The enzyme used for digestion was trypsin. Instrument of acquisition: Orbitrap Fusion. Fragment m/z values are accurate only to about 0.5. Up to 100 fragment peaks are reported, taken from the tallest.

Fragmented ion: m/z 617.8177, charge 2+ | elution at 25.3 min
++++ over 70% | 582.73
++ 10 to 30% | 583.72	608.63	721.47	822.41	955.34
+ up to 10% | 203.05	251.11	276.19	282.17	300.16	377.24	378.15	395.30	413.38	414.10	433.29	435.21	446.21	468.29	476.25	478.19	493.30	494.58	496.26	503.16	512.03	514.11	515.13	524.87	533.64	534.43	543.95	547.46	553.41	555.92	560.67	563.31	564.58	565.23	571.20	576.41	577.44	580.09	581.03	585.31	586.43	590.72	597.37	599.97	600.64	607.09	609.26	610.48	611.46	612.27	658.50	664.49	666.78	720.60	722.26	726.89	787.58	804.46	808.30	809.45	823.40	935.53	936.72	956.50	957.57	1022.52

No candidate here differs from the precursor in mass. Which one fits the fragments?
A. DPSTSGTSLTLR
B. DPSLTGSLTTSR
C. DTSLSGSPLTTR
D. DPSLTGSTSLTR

D = DPSLTGSTSLTR. Match counts for b and y ions: 6 for A, 14 for B, 3 for C and 16 for D.

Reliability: 99%
Assignments:
282.17: b3-H2O
395.30: b4-H2O
413.38: b4
468.29: y9²⁺
577.44: y5
608.63: prec-H2O²⁺
721.47: y7
822.41: y8
823.40: y8 13C